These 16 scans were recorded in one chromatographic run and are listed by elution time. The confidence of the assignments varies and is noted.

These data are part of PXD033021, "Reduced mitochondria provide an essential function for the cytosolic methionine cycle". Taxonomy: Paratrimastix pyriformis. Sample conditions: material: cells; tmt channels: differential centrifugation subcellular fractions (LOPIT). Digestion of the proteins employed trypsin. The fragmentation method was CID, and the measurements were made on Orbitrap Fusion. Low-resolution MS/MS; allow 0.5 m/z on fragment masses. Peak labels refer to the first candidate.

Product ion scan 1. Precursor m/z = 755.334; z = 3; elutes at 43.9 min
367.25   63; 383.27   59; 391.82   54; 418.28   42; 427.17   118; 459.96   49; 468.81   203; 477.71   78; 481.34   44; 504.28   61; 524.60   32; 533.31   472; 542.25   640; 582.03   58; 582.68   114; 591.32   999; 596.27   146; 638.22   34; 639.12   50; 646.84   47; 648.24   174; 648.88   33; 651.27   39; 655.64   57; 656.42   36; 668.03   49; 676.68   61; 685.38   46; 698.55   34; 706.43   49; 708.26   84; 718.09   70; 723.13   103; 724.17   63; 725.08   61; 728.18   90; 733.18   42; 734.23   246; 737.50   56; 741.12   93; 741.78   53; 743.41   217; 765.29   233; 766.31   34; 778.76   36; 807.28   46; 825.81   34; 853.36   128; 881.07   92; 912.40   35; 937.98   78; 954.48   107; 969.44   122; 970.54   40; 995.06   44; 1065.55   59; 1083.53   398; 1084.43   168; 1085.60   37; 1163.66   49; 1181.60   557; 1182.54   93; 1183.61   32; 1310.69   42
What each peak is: 367.25 [b1], 427.17 [b6²⁺], 477.71 [b7²⁺], 481.34 [b2], 504.28 [y4], 542.25 [b8²⁺], 591.32 [y11²⁺], 596.27 [b3], 648.24 [b10²⁺], 651.27 [y5], 706.43 [y13²⁺], 708.26 [y6], 765.29 [y7 or b5-NH3], 778.76 [b13²⁺], 807.28 [b14²⁺], 853.36 [b6], 881.07 [b15²⁺], 912.40 [y8], 937.98 [b16²⁺], 954.48 [b7], 969.44 [y9], 970.54 [y9 iso1], 995.06 [b17²⁺], 1065.55 [b8-H2O], 1083.53 [b8], 1181.60 [y11], 1182.54 [y11 iso1]
First choice: [TMT6plex]-HNN[Deamidated]GEATEPDGM[Oxidation]GGFNNTR (very likely, 95%)
Order not shown by the fragments: G4-A6, P9-D10, M12-G13, T18-R19

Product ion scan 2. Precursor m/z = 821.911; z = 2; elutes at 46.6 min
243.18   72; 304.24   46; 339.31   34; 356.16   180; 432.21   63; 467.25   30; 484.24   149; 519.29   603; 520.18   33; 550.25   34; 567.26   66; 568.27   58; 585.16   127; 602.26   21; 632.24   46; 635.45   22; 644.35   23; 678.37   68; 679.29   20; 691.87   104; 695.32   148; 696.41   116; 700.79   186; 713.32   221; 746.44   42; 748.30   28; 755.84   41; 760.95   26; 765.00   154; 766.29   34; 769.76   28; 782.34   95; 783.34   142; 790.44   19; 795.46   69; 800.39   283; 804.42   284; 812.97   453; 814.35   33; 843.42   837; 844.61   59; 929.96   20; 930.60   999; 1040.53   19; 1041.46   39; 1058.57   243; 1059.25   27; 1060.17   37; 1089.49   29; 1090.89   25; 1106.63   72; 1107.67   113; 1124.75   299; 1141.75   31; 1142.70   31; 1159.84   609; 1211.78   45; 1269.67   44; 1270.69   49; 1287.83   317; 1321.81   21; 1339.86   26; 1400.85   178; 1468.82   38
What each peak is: 243.18 [b2], 304.24 [y2], 339.31 [b3-NH3], 356.16 [b3], 432.21 [y3], 467.25 [b4-NH3], 484.24 [b4], 519.29 [y4], 520.18 [y4 iso1], 567.26 [b5-H2O], 585.16 [b5], 632.24 [y5], 644.35 [y11²⁺], 691.87 [y12-H2O²⁺], 695.32 [b6-H2O], 700.79 [y12²⁺], 713.32 [b6], 746.44 [y6], 765.00 [y13²⁺], 782.34 [b7-H2O], 783.34 [b7-NH3], 800.39 [b7], 812.97 [prec-H2O²⁺], 843.42 [y7], 844.61 [y7 iso1], 930.60 [y8], 1040.53 [y9-H2O], 1041.46 [y9-NH3], 1058.57 [y9], 1106.63 [b10-H2O], 1107.67 [b10-NH3], 1124.75 [b10], 1159.84 [y10], 1211.78 [b11], 1269.67 [y11-H2O], 1270.69 [y11-NH3], 1287.83 [y11], 1321.81 [b12-H2O], 1339.86 [b12], 1400.85 [y12], 1468.82 [b13]
First choice: NQLQTQSPNISQER (near certain, 99%)
Order not shown by the fragments: none

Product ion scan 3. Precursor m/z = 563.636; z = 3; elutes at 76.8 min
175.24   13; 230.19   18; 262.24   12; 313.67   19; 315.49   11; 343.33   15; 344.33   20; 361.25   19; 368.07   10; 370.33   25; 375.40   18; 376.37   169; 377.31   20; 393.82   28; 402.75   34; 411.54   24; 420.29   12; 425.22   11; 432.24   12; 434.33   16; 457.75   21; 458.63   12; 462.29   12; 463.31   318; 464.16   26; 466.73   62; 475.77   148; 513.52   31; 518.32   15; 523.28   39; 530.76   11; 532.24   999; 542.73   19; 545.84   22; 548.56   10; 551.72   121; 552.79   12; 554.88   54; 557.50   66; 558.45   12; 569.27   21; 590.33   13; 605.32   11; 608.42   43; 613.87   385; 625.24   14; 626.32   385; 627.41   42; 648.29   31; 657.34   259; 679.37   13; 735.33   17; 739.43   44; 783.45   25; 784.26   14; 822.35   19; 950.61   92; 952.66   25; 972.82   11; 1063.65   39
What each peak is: 370.33 [y4²⁺], 376.37 [y1], 377.31 [y1 iso1], 402.75 [b6-H2O²⁺], 463.31 [y2], 464.16 [y2 iso1], 466.73 [b7-H2O²⁺], 475.77 [b7²⁺], 523.28 [b8-H2O²⁺], 532.24 [b8²⁺], 608.42 [y3-H2O], 613.87 [b9²⁺], 626.32 [y3], 627.41 [y3 iso1], 648.29 [b4], 657.34 [b10²⁺], 739.43 [y4], 950.61 [b7], 1063.65 [b8]
First choice: [TMT6plex]-MASQ[Deamidated]SSQLYSK[TMT6plex] (very likely, 95%)
Order not shown by the fragments: M1-Q4, S5-Q7

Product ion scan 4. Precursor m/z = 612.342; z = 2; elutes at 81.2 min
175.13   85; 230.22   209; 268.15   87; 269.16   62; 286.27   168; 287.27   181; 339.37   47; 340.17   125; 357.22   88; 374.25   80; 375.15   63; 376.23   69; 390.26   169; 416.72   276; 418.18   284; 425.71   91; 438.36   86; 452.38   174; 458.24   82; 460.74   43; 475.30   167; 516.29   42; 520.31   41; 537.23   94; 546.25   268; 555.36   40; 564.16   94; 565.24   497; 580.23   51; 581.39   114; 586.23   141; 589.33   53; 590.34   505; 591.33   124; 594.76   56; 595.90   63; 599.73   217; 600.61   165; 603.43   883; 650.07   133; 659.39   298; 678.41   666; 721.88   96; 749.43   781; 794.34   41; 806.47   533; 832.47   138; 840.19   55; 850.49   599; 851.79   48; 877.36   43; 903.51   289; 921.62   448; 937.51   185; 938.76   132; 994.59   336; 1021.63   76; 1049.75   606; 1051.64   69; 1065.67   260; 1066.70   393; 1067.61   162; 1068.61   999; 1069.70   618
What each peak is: 175.13 [y1], 286.27 [y2-NH3], 287.27 [b1], 357.22 [y3-NH3], 374.25 [y3], 390.26 [a2], 418.18 [b2], 458.24 [y4-NH3], 475.30 [y4], 537.23 [a3], 546.25 [y5], 565.24 [b3], 603.43 [prec-H2O²⁺], 659.39 [y6], 678.41 [b4], 749.43 [b5], 806.47 [y7], 832.47 [b6-H2O], 850.49 [b6], 903.51 [b7-H2O], 921.62 [b7], 937.51 [y8], 1021.63 [a8]
First choice: [TMT6plex]-GMFLATAQR (near certain, 99%)
Peptide ends: one end was not made by the enzyme
Order not shown by the fragments: none

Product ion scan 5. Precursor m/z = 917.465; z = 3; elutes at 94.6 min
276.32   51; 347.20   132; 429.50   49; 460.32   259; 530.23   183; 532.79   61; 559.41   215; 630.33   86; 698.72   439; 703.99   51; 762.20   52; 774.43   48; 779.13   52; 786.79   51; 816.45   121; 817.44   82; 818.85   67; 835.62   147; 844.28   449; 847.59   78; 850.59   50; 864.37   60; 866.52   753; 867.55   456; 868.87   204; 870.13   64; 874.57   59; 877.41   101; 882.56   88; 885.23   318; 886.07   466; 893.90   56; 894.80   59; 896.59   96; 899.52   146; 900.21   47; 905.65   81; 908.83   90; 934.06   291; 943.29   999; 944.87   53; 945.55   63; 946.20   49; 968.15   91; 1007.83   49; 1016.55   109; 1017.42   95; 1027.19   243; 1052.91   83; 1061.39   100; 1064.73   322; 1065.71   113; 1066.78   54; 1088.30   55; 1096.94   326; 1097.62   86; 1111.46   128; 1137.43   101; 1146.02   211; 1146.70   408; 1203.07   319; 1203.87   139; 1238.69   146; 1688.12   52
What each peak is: 276.32 [y2], 347.20 [y3], 460.32 [y4], 530.23 [b3], 532.79 [b9²⁺], 559.41 [y5], 630.33 [y6], 816.45 [y8], 817.44 [y8 iso1], 844.28 [y16²⁺], 866.52 [b7], 867.55 [b7 iso1], 934.06 [y18-H2O²⁺], 943.29 [y18²⁺], 968.15 [b17²⁺], 1016.55 [y10], 1027.19 [y20²⁺], 1061.39 [b19²⁺], 1064.73 [b9], 1065.71 [b9 iso1], 1096.94 [b20²⁺], 1111.46 [y22²⁺], 1146.02 [b21²⁺], 1203.07 [b22²⁺]
First choice: [TMT6plex]-QATPAPAPTPDNSQEAQ[Deamidated]DAAVLATR (likely, 65%); else [TMT6plex]-QATPAPAPTPDN[Deamidated]SQEAQDAAVLATR (long shot, 15%); else [TMT6plex]-QATPAPAPTPDNSQ[Deamidated]EAQDAAVLATR (long shot, 10%)
The peaks do not settle the modification site.

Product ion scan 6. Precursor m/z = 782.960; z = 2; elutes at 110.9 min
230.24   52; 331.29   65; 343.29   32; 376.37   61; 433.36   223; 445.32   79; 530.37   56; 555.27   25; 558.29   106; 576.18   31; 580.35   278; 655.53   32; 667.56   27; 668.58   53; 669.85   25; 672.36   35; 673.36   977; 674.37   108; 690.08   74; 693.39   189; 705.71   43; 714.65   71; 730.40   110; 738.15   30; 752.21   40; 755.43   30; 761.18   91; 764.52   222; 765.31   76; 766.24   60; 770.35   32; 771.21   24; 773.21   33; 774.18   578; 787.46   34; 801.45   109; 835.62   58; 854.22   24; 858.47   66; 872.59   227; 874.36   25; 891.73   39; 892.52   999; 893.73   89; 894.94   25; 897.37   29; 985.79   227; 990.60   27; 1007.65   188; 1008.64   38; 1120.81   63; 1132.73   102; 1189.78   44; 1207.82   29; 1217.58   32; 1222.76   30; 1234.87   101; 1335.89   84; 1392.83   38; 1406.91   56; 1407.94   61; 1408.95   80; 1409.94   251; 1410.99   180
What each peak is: 331.29 [b1], 376.37 [y1], 433.36 [y2], 445.32 [b2], 530.37 [a3], 558.29 [b3], 580.35 [y3], 655.53 [b4-H2O], 673.36 [b4], 674.37 [b4 iso1], 693.39 [y4], 730.40 [b5], 764.52 [y5], 774.18 [prec-H2O²⁺], 801.45 [b6], 835.62 [y6], 872.59 [b7], 892.52 [y7], 990.60 [y8-NH3], 1007.65 [y8], 1008.64 [y8 iso1], 1120.81 [y9], 1132.73 [b9], 1189.78 [b10], 1234.87 [y10]
First choice: [TMT6plex]-TNLN[Deamidated]GAALFGK[TMT6plex] (near certain, 99%)
Order not shown by the fragments: none

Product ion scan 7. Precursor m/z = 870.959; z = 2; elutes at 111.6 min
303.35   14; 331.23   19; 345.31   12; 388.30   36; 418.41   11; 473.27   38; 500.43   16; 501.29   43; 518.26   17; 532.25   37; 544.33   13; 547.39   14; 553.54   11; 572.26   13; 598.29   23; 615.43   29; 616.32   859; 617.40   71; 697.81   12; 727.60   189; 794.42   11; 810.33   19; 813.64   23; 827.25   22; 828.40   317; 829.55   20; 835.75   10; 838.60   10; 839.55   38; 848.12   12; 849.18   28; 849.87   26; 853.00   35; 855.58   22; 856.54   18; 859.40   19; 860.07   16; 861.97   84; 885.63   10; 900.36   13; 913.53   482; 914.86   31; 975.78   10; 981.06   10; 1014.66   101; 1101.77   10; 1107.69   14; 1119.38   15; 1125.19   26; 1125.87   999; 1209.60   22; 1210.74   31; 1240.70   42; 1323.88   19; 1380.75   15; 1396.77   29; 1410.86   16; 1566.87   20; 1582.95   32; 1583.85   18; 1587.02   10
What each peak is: 388.30 [b2], 473.27 [a3], 501.29 [b3], 598.29 [b4-H2O], 616.32 [b4], 617.40 [b4 iso1], 727.60 [y6], 828.40 [b6], 829.55 [b6 iso1], 839.55 [y7-NH3], 861.97 [prec-H2O²⁺], 913.53 [y8], 1014.66 [b8], 1125.87 [y10], 1210.74 [b10], 1240.70 [y11]
First choice: [TMT6plex]-TGIDPN[Deamidated]GEPVIGWR (near certain, 99%)
Order not shown by the fragments: T1-G2, P5-N6, G7-E8, P9-V10, I11-R14

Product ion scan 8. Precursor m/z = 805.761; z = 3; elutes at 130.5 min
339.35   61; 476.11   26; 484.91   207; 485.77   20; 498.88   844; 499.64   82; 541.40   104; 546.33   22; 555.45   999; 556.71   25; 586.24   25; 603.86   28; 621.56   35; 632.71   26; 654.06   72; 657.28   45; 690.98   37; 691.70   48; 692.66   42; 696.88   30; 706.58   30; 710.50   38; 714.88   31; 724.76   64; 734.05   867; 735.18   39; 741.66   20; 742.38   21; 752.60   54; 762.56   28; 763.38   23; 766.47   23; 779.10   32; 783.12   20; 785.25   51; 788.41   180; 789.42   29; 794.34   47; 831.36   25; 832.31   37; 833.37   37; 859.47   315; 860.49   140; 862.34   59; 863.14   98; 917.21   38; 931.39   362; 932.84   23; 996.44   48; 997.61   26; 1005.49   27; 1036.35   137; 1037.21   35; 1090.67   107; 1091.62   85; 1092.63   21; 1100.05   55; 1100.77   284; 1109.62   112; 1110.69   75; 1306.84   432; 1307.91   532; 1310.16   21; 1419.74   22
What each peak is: 498.88 [b7²⁺], 555.45 [y5 or b8²⁺], 603.86 [b9²⁺], 657.28 [b4], 710.50 [y13²⁺], 734.05 [b18³⁺], 741.66 [b12²⁺], 779.10 [y14²⁺], 788.41 [b5], 789.42 [b5 iso1], 859.47 [b6], 860.49 [b6 iso1], 931.39 [b15²⁺], 996.44 [b7], 997.61 [b7 iso1], 1005.49 [y9], 1036.35 [b17²⁺], 1100.05 [b18²⁺], 1109.62 [b8], 1110.69 [b8 iso1], 1306.84 [y12], 1419.74 [y13]
First choice: [TMT6plex]-INEAMAHLPGFAEIHPLQPT (near certain, 99%)
Peptide ends: one end was not made by the enzyme
Order not shown by the fragments: I1-A4, G10-F11, E13-H15, P16-L17, P19-T20

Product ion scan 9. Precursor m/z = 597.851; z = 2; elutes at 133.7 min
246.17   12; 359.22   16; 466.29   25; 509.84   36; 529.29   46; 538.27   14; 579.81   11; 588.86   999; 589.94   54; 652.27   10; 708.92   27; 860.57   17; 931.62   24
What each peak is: 588.86 [prec-H2O²⁺], 860.57 [b6], 931.62 [b7]
First choice: [TMT6plex]-LLYLGAASGT (toss-up, 60%)

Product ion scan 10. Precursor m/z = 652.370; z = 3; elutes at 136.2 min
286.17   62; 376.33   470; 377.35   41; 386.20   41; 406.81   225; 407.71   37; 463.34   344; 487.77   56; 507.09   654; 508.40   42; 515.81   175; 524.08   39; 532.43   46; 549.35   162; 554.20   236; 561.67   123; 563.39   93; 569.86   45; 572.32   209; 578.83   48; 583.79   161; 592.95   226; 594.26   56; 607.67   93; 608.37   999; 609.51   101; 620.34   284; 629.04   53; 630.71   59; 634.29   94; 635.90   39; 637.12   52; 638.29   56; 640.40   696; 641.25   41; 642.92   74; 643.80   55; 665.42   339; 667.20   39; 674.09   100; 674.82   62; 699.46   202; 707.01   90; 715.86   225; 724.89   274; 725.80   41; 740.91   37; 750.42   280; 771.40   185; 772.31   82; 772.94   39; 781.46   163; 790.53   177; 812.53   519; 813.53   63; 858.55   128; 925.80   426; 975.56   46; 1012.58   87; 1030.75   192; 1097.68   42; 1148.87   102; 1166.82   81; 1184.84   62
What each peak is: 376.33 [y1], 377.35 [y1 iso1], 386.20 [y4²⁺], 406.81 [b5²⁺], 463.34 [b6²⁺], 507.09 [y2 or y7-H2O²⁺], 515.81 [y7²⁺], 549.35 [b8²⁺], 563.39 [y8-H2O²⁺], 572.32 [y8²⁺], 583.79 [b9-H2O²⁺], 592.95 [b9²⁺], 608.37 [y3], 609.51 [y3 iso1], 629.04 [y9²⁺], 665.42 [b10-H2O²⁺], 699.46 [b4], 715.86 [b11-H2O²⁺], 724.89 [b11²⁺], 771.40 [y4], 772.31 [y4 iso1], 781.46 [b12-H2O²⁺], 790.53 [b12²⁺], 812.53 [b5], 813.53 [b5 iso1], 858.55 [y5], 925.80 [b6], 1030.75 [y7], 1097.68 [b8], 1184.84 [b9]
First choice: [TMT6plex]-LENILLN[Deamidated]GSYTMK[TMT6plex] (near certain, 98%)
Order not shown by the fragments: L1-I4, N7-G8

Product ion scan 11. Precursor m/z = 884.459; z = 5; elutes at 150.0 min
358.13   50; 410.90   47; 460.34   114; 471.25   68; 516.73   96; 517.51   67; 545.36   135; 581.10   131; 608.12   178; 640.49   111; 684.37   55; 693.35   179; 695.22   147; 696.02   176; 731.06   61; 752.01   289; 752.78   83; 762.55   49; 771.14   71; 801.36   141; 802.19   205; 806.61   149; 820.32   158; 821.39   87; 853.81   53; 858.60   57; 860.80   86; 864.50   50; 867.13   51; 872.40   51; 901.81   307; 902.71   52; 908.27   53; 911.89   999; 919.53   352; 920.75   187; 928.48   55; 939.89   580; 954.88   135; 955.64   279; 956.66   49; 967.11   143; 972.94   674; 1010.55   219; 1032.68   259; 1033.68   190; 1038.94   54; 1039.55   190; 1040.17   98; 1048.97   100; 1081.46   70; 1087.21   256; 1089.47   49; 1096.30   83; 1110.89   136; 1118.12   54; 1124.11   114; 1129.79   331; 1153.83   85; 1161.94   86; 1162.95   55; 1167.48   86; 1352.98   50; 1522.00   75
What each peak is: 460.34 [b6²⁺], 545.36 [b8²⁺], 581.10 [b9²⁺], 640.49 [y9²⁺], 752.01 [b12²⁺], 762.55 [y4], 771.14 [y11²⁺], 806.61 [y12²⁺], 820.32 [b5], 821.39 [b5 iso1], 901.81 [y23³⁺], 911.89 [y14²⁺], 919.53 [b6], 939.89 [y24³⁺], 972.94 [y25³⁺], 1010.55 [y26³⁺], 1032.68 [b7], 1033.68 [b7 iso1], 1048.97 [y27³⁺], 1089.47 [b8], 1096.30 [y18²⁺], 1153.83 [y19²⁺]
First choice: [TMT6plex]-TDC[Carbamidomethyl]TLVIGANDIVNPDALDNPASPIANM[Oxidation]PVIHAWEAK[TMT6plex] isolated at M+1 (very likely, 95%)
Order not shown by the fragments: T1-L5, P15-L18, N20-S23, P24-I25, N27-M28, P29-A33, W34-K37

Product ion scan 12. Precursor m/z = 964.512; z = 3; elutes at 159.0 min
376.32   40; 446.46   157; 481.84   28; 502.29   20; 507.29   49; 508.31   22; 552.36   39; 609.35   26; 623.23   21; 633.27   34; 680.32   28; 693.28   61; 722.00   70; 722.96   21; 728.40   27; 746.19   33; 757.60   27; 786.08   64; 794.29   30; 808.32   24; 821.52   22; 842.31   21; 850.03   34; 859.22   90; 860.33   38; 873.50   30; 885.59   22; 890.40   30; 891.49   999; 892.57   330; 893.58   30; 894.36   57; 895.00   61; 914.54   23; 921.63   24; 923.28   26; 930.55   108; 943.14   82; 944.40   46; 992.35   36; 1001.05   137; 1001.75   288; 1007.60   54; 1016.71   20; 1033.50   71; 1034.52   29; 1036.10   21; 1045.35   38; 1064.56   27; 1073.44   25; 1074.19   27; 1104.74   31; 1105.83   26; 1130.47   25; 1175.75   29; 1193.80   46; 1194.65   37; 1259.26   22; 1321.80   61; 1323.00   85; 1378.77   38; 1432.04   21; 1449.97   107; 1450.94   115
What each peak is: 376.32 [y1], 446.46 [y6²⁺], 502.29 [b5-H2O], 507.29 [y2], 508.31 [y2 iso1], 633.27 [b6], 693.28 [y4], 757.60 [y14²⁺], 786.08 [y15²⁺], 821.52 [y16²⁺], 859.22 [b19²⁺], 873.50 [y6-H2O], 891.49 [y6], 892.57 [y6 iso1], 914.54 [y18²⁺], 943.14 [y19²⁺], 1001.05 [b23²⁺], 1007.60 [b10], 1033.50 [y8], 1034.52 [y8 iso1], 1064.56 [b11], 1104.74 [y9], 1105.83 [y9 iso1], 1321.80 [b14], 1378.77 [b15], 1449.97 [b16], 1450.94 [b16 iso1]
First choice: SFVSVILGGFGEGAGAPAVAAAAPTGEMK[TMT6plex] (near certain, 99%)
Order not shown by the fragments: S1-I6, L7-F10, E12-G13, P17-V19, P24-T25, G26-E27

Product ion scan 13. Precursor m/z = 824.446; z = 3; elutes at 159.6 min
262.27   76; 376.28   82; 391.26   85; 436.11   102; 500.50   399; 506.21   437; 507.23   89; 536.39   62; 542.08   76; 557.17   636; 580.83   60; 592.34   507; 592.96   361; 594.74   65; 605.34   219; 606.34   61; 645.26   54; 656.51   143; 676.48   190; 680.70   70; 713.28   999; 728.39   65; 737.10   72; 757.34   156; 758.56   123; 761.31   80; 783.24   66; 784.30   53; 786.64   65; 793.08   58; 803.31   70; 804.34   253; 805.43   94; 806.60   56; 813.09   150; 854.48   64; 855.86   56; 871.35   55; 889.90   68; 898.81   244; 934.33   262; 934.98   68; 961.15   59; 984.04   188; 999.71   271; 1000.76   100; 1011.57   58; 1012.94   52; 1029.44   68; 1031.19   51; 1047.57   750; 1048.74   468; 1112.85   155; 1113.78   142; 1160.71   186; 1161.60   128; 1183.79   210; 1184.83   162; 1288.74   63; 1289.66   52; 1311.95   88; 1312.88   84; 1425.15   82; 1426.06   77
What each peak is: 262.27 [y2], 391.26 [y3], 436.11 [b6²⁺], 500.50 [b7²⁺], 506.21 [y4], 507.23 [y4 iso1], 557.17 [b8²⁺], 580.83 [y10²⁺], 605.34 [y5], 606.34 [y5 iso1], 645.26 [y11²⁺], 656.51 [b10²⁺], 676.48 [y6], 680.70 [y12²⁺], 713.28 [b11²⁺], 737.10 [y13²⁺], 757.34 [b5], 761.31 [b12-H2O²⁺], 804.34 [y7], 805.43 [y7 iso1], 898.81 [b14²⁺ or y16-H2O²⁺], 934.33 [b15²⁺], 984.04 [b16²⁺], 999.71 [b7], 1000.76 [b7 iso1], 1029.44 [y9-H2O], 1047.57 [y9], 1048.74 [y9 iso1], 1112.85 [b8], 1160.71 [y10], 1161.60 [y10 iso1], 1183.79 [b9], 1184.83 [b9 iso1], 1288.74 [y11], 1289.66 [y11 iso1], 1311.95 [b10], 1312.88 [b10 iso1], 1425.15 [b11], 1426.06 [b11 iso1]
First choice: [TMT6plex]-SLVEVLELAQLNQ[Deamidated]QAVDESR (toss-up, 50%); else [TMT6plex]-SLVEVLELAQLN[Deamidated]QQAVDESR (long shot, 35%); else [TMT6plex]-SLVEVLELAQLNQQ[Deamidated]AVDESR (long shot, 10%)
The peaks do not settle the modification site.

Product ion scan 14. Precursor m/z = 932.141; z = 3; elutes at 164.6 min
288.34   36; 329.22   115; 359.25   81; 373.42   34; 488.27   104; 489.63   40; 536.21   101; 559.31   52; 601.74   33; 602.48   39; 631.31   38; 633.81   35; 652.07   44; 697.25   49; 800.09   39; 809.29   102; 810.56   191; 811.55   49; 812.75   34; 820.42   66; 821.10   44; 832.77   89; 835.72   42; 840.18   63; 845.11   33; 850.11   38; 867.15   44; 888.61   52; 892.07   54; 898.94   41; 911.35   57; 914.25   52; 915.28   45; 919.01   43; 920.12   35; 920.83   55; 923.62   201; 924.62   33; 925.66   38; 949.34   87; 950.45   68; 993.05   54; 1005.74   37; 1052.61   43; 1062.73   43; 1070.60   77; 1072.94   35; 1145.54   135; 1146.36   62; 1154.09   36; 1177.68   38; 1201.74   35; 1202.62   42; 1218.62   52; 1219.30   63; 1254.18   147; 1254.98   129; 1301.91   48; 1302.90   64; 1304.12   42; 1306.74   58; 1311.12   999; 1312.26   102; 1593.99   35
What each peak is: 288.34 [y2], 329.22 [b1], 359.25 [y3], 488.27 [y4], 559.31 [y5], 800.09 [b13-H2O²⁺], 809.29 [b13²⁺], 810.56 [b6], 811.55 [b6 iso1], 820.42 [y7], 923.62 [b7], 924.62 [b7 iso1], 949.34 [y8], 1052.61 [b8-H2O], 1070.60 [b8], 1177.68 [y10], 1201.74 [b9], 1306.74 [y11]
First choice: [TMT6plex]-VPGDVLIFMTGQEDIEC[Carbamidomethyl]TAEAIR isolated at M+1 (likely, 65%); else [TMT6plex]-VPGDVLIFMTGQ[Deamidated]EDIEC[Carbamidomethyl]TAEAIR (long shot, 35%)
A deamidated peptide is hard to tell from a heavier isotope of the unmodified one.

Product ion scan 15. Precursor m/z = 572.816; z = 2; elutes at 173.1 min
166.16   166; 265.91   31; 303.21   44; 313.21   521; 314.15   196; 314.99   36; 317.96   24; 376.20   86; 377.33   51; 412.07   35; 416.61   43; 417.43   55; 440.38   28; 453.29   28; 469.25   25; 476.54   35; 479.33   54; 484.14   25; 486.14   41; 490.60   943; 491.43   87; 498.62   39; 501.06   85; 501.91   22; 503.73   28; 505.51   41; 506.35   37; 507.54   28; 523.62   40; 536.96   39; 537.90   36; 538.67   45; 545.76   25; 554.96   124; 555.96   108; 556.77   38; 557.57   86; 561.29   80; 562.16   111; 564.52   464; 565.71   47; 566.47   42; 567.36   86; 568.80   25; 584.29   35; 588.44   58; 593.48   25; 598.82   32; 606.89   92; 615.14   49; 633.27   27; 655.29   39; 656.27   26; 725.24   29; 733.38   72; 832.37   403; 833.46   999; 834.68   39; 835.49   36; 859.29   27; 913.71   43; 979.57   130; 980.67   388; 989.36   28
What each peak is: 166.16 [y1], 313.21 [y2], 469.25 [y4], 490.60 [b2], 491.43 [b2 iso1], 561.29 [b3], 584.29 [y5], 655.29 [y6], 733.38 [b5], 832.37 [b6], 979.57 [b7]
First choice: [TMT6plex]-FIADGVFF (near certain, 99%)
Peptide ends: one end was not made by the enzyme
Order not shown by the fragments: F1-I2

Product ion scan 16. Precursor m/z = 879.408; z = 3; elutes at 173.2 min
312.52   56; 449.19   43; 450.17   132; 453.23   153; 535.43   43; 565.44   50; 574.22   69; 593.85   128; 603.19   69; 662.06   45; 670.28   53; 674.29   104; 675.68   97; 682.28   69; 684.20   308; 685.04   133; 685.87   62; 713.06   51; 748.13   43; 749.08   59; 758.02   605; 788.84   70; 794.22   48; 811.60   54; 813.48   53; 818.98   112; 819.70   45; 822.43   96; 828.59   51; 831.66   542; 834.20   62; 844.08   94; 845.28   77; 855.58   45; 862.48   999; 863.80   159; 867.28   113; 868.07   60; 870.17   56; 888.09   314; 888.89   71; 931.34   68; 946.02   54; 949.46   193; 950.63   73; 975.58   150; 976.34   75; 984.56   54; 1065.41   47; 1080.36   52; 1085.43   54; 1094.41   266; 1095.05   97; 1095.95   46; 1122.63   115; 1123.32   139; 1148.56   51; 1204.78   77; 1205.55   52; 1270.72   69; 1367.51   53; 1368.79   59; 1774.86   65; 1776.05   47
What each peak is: 450.17 [y4], 674.29 [b4], 675.68 [b10-H2O²⁺], 684.20 [b10²⁺], 749.08 [b11-H2O²⁺], 758.02 [b11²⁺], 822.43 [b12-H2O²⁺], 831.66 [b12²⁺], 862.48 [y8], 888.09 [b13²⁺], 949.46 [b6], 950.63 [b6 iso1], 975.58 [y9], 1094.41 [b17²⁺], 1122.63 [y10], 1774.86 [b13], 1776.05 [b13 iso1]
First choice: [TMT6plex]-ESVEC[Carbamidomethyl]DPTGYFFLPVDTPGNY (very likely, 90%)
Peptide ends: one end was not made by the enzyme
Order not shown by the fragments: E1-E4, C5-D6, P7-Y10, P14-T17, P18-Y21